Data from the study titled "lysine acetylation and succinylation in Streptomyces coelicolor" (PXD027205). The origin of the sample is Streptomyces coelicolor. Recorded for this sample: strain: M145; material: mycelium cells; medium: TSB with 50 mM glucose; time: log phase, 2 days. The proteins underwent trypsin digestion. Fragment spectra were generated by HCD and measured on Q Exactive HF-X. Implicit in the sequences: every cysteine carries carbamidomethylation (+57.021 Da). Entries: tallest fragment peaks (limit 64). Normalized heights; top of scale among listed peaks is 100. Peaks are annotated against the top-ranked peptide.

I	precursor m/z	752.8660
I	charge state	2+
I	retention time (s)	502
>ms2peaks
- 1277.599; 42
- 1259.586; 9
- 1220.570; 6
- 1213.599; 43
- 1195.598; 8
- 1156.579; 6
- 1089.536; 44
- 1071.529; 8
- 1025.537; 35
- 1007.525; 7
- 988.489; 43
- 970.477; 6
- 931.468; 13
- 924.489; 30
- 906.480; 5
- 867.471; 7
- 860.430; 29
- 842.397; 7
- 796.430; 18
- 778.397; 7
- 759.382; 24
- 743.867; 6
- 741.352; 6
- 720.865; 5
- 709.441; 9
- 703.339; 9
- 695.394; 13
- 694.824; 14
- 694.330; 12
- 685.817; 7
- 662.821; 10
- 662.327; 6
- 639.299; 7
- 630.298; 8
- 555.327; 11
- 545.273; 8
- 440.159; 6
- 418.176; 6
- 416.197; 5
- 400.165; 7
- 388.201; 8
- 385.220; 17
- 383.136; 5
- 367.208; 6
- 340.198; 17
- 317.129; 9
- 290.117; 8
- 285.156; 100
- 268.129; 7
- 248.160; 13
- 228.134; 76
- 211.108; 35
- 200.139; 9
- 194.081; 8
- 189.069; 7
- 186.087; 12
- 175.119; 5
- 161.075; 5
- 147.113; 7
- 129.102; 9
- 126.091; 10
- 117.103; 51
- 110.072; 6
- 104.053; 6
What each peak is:
104.053,immonium M
110.072,immonium H
126.091,immonium K(ac)-NH3
129.102,y1-H2O
147.113,y1
161.075,internal GM-CO
186.087,internal QG
189.069,internal GM
200.139,a2
211.108,b2-NH3
228.134,b2
248.160,y2
268.129,b3-NH3
285.156,b3
290.117,internal GMT
317.129,internal QGM
367.208,y3-H2O
385.220,y3
388.201,a4
416.197,b4
418.176,internal QGMT
545.273,y10 2+
555.327,y4
630.298,y12-H2O 2+
639.299,y12 2+
694.330,y13-H2O 2+
694.824,y13-NH3 2+
703.339,y13 2+
720.865,precursor-CH4SO 2+
743.867,precursor-H2O 2+
759.382,y6
796.430,y7-CH4SO
860.430,y7
867.471,y8-CH4SO
924.489,y9-CH4SO
931.468,y8
970.477,y9-H2O
988.489,y9
1025.537,y10-CH4SO
1071.529,y10-H2O
1089.536,y10
1156.579,y11-CH4SO
1213.599,y12-CH4SO
1220.570,y11
1259.586,y12-H2O
1277.599,y12
Candidate peptides:
#1 VQGMTGATGM(ox)K(ac)HTK [confident]
Chemical formula: C61H105N19O21S2 | Source protein: Succinate--CoA ligase [ADP-forming] subunit alpha (sucD, Q9KY55) | Protein positions: 13-26 | Residues whose order the peaks leave open: G9-M10